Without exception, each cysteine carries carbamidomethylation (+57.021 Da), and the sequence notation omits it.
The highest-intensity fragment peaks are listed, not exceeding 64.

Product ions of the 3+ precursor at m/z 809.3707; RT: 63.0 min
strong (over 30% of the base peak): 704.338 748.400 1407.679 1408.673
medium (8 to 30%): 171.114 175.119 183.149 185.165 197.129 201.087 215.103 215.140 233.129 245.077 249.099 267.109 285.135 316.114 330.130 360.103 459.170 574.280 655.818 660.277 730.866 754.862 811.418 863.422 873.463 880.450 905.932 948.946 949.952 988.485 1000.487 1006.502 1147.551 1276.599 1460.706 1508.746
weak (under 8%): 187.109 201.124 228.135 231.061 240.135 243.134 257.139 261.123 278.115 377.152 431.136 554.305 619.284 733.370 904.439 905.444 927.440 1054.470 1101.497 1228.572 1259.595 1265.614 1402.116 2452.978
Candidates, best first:
- VDDEASGMITPYFHDPTVFER - 99%
Mass error: +0.3 ppm
Intensity explained: 68%
Backbone bonds with an ion: 14 of 20
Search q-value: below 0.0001
Observed mass: 2425.090 Da
Annotated peaks: {"y1": 175.12, "y6": 748.40, "y7": 863.42, "y8": 1000.49, "y9": 1147.55, "y9++": 574.28, "y10++": 655.82, "y11": 1407.68, "y11++": 704.34, "y12": 1508.75, "y12++": 754.86, "y13++": 811.42, "y15++": 905.44, "y16++": 948.95, "b2": 215.10, "b3": 330.13, "b4": 459.17, "a2": 187.11, "internal IT-H2O": 197.13, "internal EA": 201.09, "internal TV": 201.12, "internal IT": 215.14, "internal DD": 231.06, "internal PY-CO": 233.13, "internal DE": 245.08, "internal FH-CO": 257.14, "internal PY": 261.12, "internal FH": 285.14, "internal DEA": 316.11, "internal DDE": 360.10, "internal PYFHD": 660.28, "y11 isotope": 1408.67}

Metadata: The runs appear to be proteomic (1 µg total) injections of what may be sand samples, possibly extracted with acetic acid. They fall into two groups (e1 and e2) with three runs each. The sample was digested using trypsin. Fragment ions were generated by HCD.